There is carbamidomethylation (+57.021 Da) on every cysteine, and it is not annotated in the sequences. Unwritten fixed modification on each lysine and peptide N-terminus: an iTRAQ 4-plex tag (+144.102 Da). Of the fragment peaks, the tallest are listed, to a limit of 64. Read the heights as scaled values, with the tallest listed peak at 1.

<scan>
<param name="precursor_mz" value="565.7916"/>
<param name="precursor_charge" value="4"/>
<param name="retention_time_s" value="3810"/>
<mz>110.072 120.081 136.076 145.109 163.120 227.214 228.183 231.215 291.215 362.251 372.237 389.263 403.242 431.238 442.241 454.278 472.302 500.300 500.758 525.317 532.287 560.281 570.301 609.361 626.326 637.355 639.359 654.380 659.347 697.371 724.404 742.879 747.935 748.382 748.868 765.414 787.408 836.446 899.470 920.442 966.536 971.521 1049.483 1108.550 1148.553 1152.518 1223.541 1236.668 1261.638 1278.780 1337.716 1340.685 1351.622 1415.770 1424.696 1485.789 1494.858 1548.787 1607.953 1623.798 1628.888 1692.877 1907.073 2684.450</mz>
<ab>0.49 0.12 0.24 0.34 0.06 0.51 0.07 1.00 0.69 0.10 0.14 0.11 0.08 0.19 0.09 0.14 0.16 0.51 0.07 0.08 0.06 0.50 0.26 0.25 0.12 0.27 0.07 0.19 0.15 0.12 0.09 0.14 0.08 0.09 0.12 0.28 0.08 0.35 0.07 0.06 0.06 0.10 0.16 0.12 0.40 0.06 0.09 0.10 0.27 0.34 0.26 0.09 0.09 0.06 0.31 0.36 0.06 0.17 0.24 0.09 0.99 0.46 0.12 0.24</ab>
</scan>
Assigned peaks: none made
Likeliest peptide: unknown
Precursor neutral mass: 2259.137 Da

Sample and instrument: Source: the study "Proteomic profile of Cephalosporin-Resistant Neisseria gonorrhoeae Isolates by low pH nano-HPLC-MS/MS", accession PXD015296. The sample material stems from Neisseria gonorrhoeae. Experimental condition: material: cells; medium: GC agar; time: 20 h growth; extract: whole-cell lysate, tryptic peptides; itraq channels: reference strain ATCC 49226 (114) and three cephalosporin-resistant clinical isolates (115, 116, 117). Enzymatic digestion was performed using trypsin. Source instrument: Q Exactive.